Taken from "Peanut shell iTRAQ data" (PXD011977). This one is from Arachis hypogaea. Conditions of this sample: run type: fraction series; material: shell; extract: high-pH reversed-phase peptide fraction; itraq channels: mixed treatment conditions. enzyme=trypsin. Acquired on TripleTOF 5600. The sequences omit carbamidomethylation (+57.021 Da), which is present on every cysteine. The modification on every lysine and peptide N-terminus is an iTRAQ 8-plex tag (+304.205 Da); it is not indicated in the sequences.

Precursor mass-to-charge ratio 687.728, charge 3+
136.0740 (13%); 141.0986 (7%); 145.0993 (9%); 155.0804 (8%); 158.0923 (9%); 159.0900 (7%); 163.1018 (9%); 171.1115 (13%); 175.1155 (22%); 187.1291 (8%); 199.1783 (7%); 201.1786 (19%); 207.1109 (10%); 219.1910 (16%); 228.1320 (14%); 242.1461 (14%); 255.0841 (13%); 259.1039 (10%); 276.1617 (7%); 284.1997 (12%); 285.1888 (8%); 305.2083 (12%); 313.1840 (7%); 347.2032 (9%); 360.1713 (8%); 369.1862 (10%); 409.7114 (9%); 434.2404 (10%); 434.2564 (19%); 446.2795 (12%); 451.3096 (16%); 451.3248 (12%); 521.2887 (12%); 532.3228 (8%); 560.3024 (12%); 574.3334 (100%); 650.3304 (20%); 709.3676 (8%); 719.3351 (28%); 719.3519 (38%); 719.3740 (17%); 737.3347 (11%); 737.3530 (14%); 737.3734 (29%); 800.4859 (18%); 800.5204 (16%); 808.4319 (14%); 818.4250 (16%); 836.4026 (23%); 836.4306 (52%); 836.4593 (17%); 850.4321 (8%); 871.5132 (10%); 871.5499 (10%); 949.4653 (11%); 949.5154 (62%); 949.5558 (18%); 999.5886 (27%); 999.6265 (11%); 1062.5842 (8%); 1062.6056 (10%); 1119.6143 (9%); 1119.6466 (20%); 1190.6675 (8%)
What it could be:
#1 ESESVLLGAAILGAVATR (confidence 99%)
Elemental formula: C83[13C]7H157N24[15N]O29
Backbone bonds with an ion: 15 of 17
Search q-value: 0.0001
Observed mass: 2060.162 Da
Order not shown by the fragments: G13-A14
Interpreted peaks: 175.1155 = y1 +R | 276.1617 = y2 +T | 347.2032 = y3 +A | 446.2795 = y4 +V | 574.3334 = y6 +GA | 800.4859 = y8 +IL | 871.5499 = y9 +A | 999.5886 = y11 +GA | 434.2564 = b1 +E | 521.2887 = b2 +S | 650.3304 = b3 +E | 737.3530 = b4 +S | 836.4306 = b5 +V | 949.5154 = b6 +L | 1062.6056 = b7 +L | 1119.6143 = b8 +G | 1190.6675 = b9 +A | 158.0923 = y1-NH3 | 719.3519 = b4-H2O | 818.4250 = b5-H2O | 709.3676 = a4 | 808.4319 = a5 | 171.1115 = internal LG | 284.1997 = internal LLG